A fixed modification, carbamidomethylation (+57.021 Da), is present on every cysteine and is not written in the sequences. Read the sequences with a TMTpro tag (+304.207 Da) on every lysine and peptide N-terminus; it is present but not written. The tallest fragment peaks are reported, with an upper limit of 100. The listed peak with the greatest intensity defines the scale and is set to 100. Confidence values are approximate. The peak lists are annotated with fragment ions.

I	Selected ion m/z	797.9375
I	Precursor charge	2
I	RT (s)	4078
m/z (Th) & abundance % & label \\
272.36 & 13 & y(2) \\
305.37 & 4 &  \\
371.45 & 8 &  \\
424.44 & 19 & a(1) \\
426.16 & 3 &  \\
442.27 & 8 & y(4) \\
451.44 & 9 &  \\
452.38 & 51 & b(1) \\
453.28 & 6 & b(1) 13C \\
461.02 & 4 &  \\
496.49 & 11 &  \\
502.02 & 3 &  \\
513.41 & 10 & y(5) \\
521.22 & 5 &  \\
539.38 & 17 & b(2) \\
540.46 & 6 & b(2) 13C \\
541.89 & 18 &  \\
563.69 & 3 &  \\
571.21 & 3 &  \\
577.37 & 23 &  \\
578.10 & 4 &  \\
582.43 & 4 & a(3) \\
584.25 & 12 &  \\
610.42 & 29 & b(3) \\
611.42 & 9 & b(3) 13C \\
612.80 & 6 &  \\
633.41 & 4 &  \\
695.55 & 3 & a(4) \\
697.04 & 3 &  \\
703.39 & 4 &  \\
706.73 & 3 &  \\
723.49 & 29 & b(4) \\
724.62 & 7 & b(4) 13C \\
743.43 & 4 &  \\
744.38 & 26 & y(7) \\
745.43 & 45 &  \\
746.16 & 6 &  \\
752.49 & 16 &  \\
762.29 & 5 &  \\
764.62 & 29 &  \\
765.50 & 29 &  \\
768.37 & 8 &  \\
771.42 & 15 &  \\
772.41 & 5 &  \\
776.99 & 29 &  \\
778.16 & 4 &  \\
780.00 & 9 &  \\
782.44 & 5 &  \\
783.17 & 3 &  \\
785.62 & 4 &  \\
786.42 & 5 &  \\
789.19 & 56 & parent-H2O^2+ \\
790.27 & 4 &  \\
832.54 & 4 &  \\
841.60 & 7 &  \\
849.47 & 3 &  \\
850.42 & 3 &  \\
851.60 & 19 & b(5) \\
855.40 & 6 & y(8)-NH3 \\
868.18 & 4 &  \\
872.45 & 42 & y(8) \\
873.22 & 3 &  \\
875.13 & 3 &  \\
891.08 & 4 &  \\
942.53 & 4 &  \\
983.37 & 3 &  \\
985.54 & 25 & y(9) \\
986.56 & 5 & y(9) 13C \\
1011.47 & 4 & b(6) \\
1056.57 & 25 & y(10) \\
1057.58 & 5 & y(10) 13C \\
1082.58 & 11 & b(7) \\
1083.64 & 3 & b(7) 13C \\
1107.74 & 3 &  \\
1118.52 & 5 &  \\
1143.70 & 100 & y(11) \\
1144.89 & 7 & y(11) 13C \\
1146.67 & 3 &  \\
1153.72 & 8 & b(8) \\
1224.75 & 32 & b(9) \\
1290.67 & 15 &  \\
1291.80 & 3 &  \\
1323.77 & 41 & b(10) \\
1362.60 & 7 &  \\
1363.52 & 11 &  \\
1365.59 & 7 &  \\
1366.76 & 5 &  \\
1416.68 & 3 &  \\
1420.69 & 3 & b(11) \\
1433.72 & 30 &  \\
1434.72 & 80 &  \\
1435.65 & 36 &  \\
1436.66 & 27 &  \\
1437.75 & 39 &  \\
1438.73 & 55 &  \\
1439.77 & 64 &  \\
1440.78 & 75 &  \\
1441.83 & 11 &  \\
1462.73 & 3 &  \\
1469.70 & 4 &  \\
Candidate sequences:
1) FSAIQCAAAVPR (confidence 99%)
Modified residues: only the fixed ones
Theoretical neutral mass: 1593.8622 Da
Mass error: -1.1 ppm
Matched intensity: 42%
Species: Homo sapiens
Residues the ladder does not order: none

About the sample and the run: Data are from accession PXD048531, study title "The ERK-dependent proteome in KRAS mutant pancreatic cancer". Taxonomy: Homo sapiens. Conditions of this sample: material: cultured cells; health: pancreatic ductal adenocarcinoma (KRAS mutant); extract: total peptides (global proteome); multiplexed conditions: SCH772984 1 uM vs vehicle (DMSO), 1 h and 24 h; fraction: 16. Proteolysis: trypsin. Instrument = Orbitrap Fusion Lumos; fragmentation = CID. MS2 resolution: low (0.5 m/z tolerance).